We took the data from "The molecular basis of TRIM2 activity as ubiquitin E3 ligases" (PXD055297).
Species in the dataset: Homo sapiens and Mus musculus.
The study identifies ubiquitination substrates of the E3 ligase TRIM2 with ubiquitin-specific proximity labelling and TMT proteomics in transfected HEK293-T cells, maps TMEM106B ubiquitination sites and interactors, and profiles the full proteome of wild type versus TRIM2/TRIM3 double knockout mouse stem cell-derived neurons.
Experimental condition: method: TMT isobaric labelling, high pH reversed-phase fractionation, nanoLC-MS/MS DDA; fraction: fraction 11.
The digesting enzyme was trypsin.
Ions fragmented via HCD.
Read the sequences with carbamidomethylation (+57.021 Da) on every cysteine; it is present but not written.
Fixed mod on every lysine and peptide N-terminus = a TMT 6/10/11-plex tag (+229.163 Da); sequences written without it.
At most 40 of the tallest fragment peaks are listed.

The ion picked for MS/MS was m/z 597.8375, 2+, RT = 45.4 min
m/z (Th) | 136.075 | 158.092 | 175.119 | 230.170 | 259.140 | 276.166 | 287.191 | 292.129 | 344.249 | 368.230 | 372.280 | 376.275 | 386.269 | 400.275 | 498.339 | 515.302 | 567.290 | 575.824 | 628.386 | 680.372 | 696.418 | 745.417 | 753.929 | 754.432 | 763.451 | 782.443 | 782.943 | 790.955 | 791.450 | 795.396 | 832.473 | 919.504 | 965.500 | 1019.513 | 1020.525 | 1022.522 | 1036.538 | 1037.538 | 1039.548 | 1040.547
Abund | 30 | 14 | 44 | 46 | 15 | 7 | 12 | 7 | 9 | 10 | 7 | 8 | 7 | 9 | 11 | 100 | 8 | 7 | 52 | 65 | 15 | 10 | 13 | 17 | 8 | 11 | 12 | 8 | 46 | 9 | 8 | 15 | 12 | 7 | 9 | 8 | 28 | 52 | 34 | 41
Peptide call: GLDIYQTR, probability 0.99
PTMs: only the fixed ones
Precursor mass error: -0.2 ppm
Matched intensity: 59%
Backbone bonds with an ion: 7 of 7
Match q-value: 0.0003
Observed mass: 1193.660 Da
Order taken from the database: none
Matched peaks: immonium Y (136.075), y1-NH3 (158.092), y1 (175.119), cleaved tag (230.170), y2-NH3 (259.140), y2 (276.166), b1 (287.191), int YQ (292.129), a2 (372.280), b2 (400.275), b3 (515.302), y4 (567.290), b4 (628.386), y5 (680.372), a5 (763.451), b5 (791.450), y6 (795.396), b6 (919.504)